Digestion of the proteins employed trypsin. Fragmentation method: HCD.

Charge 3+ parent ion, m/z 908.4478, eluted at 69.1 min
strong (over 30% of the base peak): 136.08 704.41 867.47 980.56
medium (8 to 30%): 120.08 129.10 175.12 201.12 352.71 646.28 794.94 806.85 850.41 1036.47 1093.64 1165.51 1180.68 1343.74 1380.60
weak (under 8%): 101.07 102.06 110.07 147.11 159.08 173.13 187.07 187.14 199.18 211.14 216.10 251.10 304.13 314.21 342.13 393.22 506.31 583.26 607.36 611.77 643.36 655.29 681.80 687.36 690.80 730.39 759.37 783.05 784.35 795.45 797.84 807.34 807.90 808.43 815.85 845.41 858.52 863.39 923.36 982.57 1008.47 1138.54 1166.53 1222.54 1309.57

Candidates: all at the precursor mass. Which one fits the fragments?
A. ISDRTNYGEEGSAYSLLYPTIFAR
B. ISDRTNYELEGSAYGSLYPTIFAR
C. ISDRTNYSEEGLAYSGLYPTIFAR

The answer is A. b and y ions matched to peaks: 23 for A, 10 for B and 10 for C.

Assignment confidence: 0.99
Peak identities:
- imm(E), 102.06
- imm(F), 120.08
- imm(Y), 136.08
- int SA, 159.08
- a(2), 173.13
- y(1), 175.12
- int GE, 187.07
- b(2), 201.12
- int TN, 216.10
- int YS, 251.10
- int SLL, 314.21
- y(6)++, 352.71
- y(3), 393.22
- y(4), 506.31
- b(10)++, 583.26
- y(5), 607.36
- b(11)++, 611.77
- b(12)-H2O++, 646.28
- b(12)++, 655.29
- b(13)-H2O++, 681.80
- b(13)++, 690.80
- y(6), 704.41
- b(15)-H2O++, 806.85
- b(15)-NH3++, 807.34
- b(15)++, 815.85
- b(7), 850.41
- b(16)-H2O++, 863.39
- y(7), 867.47
- y(8), 980.56
- a(9), 1008.47
- b(9), 1036.47
- y(9), 1093.64
- b(10), 1165.51
- y(10), 1180.68
- b(11), 1222.54
- b(12), 1309.57
- y(11), 1343.74
- b(13), 1380.60